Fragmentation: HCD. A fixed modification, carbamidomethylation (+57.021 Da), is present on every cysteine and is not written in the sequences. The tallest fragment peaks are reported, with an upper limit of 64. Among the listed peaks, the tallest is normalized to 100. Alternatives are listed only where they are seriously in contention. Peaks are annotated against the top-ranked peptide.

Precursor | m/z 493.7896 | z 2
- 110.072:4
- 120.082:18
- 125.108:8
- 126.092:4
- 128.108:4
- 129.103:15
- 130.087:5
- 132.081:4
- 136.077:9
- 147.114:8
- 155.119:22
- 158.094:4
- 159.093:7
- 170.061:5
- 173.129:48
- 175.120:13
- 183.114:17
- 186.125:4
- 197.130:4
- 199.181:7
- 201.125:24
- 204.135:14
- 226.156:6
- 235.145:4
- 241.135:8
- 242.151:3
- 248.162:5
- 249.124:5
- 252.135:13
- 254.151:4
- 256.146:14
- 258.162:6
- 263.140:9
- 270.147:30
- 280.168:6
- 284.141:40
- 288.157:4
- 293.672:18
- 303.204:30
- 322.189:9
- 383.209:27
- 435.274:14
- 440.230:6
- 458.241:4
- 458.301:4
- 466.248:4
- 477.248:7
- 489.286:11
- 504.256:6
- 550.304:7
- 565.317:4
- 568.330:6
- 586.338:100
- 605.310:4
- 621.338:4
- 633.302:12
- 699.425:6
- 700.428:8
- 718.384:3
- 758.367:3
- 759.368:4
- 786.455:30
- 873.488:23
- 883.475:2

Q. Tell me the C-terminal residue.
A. The residue is lysine (K).

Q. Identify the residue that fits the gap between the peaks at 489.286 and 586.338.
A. Subtraction gives 97.052, which matches the residue mass of proline (P) (97.053).

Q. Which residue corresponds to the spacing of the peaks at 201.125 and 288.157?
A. It works out to 87.032, which fits serine (S) (residue mass 87.032).

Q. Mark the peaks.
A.
ion	m/z
y1 +K	147.114
y2 +G	204.135
y3 +V	303.204
y4 +W	489.286
y5 +P	586.338
y5^2+	293.672
y6 +L	699.425
y7 +S	786.455
y8 +S	873.488
b2 +LS	201.125
b3 +S	288.157
y1-H2O	129.103
y1-NH3	130.087
y2-H2O	186.125
b2-H2O	183.114
b3-H2O	270.147
a2	173.129
PW-CO internal	256.146
PW internal	284.141
PWV internal	383.209
PWVG internal	440.230
W immonium	159.093

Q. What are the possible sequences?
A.
- LSSLPWVGK 0.99

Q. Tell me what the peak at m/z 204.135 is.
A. m/z 204.135 is identified as y2, representing the last 2 residues (GK), charge 1+.

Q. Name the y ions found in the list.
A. y1, y2, y3, y4, y5, y6, y7 and y8.

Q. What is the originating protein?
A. Nuclear cap-binding protein subunit 1 (NCBP1, Q09161), residues 174 to 182.